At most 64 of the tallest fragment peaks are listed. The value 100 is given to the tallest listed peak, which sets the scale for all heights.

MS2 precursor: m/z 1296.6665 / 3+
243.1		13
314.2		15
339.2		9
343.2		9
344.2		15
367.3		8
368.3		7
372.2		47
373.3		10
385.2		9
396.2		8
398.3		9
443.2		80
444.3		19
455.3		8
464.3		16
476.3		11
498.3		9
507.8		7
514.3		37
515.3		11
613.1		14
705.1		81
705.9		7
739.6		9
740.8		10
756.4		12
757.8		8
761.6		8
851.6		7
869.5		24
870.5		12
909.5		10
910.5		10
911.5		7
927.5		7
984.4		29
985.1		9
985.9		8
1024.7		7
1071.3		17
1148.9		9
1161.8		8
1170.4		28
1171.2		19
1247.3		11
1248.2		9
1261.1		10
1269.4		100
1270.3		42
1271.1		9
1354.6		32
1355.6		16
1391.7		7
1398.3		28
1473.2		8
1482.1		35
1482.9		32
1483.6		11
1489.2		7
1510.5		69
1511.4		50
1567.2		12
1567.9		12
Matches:
1. (pyro)-QFIAAQNLGPASGLPTPTSSPSSSSLPSPLSPTPRPFGR (confidence 0.90)
Precursor error: -2.0 ppm | Intensity explained: 60% | Bonds covered: 17 of 38 | From protein: Palladin (Palld, Q9ET54) | Measured neutral mass: 3886.978 Da
Ions assigned: 344.2 is a3; 372.2 is b3; 373.3 is b3 iso1; 443.2 is b4; 444.3 is b4 iso1; 476.3 is y4; 507.8 is y9^2; 514.3 is b5; 515.3 is b5 iso1; 613.1 is y11^2; 705.1 is y13^2; 756.4 is b7; 761.6 is y14^2; 851.6 is b8-H2O; 869.5 is b8; 870.5 is b8 iso1; 927.5 is y8; 984.4 is y19^2; 1071.3 is y21^2; 1170.4 is y23^2; 1269.4 is y25^2; 1354.6 is y27^2; 1391.7 is y13-NH3; 1482.1 is y30^2; 1510.5 is y31^2; 1567.2 is y32^2

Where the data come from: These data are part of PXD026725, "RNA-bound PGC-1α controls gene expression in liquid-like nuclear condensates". In terms of species, the sample is from Mus musculus. The study asks how the C-terminal domain of the transcriptional coactivator PGC-1α binds RNA and assembles protein complexes in muscle cells. Recombinant His-tagged PGC-1α CTD was used to pull down interacting proteins from C2C12 myotube nuclear extracts, with or without RNase treatment, against no-bait controls; TMT proteomics was also performed. The protease here was trypsin. Fragment m/z values are accurate only to about 0.5.